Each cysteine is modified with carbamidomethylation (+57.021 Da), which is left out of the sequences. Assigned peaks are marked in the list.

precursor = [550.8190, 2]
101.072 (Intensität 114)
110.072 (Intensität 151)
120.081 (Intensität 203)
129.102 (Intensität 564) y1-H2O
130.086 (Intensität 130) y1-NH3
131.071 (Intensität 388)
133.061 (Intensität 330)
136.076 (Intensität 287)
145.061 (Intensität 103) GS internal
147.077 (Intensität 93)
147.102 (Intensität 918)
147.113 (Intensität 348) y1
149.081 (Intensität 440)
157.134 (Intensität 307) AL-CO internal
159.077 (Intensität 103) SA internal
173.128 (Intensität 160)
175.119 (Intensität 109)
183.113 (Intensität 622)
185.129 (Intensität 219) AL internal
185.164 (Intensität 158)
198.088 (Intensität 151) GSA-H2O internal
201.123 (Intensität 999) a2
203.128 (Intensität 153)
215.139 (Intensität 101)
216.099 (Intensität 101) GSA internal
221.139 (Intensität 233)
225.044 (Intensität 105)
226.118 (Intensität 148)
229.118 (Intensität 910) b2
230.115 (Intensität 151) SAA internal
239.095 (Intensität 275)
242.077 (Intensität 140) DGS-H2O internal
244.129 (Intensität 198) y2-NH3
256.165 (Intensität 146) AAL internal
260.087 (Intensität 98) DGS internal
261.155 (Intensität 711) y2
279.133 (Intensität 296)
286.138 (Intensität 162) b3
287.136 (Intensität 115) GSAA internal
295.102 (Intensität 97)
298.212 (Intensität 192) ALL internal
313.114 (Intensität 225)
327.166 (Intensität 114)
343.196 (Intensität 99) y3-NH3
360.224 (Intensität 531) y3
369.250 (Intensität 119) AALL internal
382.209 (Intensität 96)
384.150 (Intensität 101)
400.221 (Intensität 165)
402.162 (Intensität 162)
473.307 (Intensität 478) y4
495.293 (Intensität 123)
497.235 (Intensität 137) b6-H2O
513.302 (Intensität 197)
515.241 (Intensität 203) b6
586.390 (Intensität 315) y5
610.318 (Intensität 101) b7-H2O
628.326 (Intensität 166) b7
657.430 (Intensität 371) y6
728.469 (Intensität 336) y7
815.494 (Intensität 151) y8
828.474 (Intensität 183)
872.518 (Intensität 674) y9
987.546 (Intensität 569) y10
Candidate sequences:
1. LDGSAALLVNK	0.99
PTMs: none
Formula: C48H85N13O16
Share of listed intensity explained: 60%
Order not fixed by the main ion series: none

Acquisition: Digestion protease: trypsin. Spectra were recorded on Q Exactive HF using HCD fragmentation.